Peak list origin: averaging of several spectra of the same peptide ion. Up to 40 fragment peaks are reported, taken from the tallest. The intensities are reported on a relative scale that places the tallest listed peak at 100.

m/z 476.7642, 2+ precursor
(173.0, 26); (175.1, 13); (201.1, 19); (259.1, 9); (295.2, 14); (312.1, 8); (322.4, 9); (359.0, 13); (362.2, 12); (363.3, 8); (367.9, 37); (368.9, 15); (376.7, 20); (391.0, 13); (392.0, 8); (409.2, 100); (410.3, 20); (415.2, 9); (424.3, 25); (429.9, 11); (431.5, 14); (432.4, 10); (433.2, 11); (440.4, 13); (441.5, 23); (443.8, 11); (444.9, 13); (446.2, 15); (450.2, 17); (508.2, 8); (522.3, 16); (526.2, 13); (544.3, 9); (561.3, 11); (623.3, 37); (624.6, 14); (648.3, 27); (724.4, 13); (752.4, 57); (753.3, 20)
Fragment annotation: y1 at 175.1, b2 at 201.1, b3-H2O or y2 at 312.1, y6-H2O 2+ at 367.9, y6 2+ at 376.7, y3 at 409.2, y3 iso1 at 410.3, y7 2+ at 433.2, y4 at 522.3, b5-H2O at 526.2, b5 at 544.3, y5 at 623.3, y6 at 752.4, y6 iso1 at 753.3
Sequence: SIETLPHR (prob. 0.99)
Mods: none; Formula: C41H69N13O13; Backbone bonds with an ion: 6 of 7; Protein match: Uracil-regulated protein 1 (urg1, Q9US41); Order not fixed by the main ion series: P6-H7

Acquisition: The biological source of the sample is Schizosaccharomyces pombe. The experiment used CID for fragmentation. Fragment tolerance: 0.5 m/z.